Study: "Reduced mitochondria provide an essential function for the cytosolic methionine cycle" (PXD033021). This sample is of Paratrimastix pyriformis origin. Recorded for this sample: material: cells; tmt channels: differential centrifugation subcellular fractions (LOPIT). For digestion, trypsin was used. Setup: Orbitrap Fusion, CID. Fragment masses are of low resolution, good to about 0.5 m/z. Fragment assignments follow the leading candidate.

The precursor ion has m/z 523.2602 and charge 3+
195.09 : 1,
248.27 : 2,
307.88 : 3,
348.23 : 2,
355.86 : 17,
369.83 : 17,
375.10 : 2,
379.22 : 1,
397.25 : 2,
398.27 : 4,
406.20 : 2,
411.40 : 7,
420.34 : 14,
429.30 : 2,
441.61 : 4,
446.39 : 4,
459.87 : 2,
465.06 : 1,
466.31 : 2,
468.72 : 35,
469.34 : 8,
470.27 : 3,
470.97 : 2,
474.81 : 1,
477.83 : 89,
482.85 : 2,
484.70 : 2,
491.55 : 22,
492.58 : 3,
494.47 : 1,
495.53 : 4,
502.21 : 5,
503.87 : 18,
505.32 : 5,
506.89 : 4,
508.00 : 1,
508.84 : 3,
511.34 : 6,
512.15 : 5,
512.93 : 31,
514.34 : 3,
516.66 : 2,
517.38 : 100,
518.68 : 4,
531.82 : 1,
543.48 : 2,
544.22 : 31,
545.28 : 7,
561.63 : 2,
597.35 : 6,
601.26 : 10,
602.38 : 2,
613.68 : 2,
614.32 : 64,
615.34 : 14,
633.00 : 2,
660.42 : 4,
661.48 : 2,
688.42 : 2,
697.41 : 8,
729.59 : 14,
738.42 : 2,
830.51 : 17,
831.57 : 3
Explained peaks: 307.88 -> y6^2; 369.83 -> b5^2; 420.34 -> b6^2; 446.39 -> y4; 468.72 -> b7-18^2; 477.83 -> b7^2; 503.87 -> y10-18^2; 512.93 -> y10^2; 517.38 -> y5; 544.22 -> b3; 545.28 -> b3 iso1; 601.26 -> b4; 602.38 -> b4 iso1; 614.32 -> y6; 615.34 -> y6 iso1; 633.00 -> b11^2; 697.41 -> b12^2; 729.59 -> y7; 738.42 -> b5; 830.51 -> y8; 831.57 -> y8 iso1
Candidate peptides: {"(tmt)-AQDGHTDPAAAER": "confident, 99%"}
PTMs: a TMT 6/10/11-plex tag on the N-terminus
Formula: C61[13C]4H103N20[15N]O24
Theoretical neutral mass: 1566.7589 Da
Precursor mass error: -0.1 ppm
Matched intensity: 75%
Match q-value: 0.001
From protein: E3 ubiquitin-protein ligase HERC2 (PAPYR_6903, A0ABQ8UH86)
Position in protein: 336-348
Observed mass: 1566.759 Da
Specificity: one end was not made by the enzyme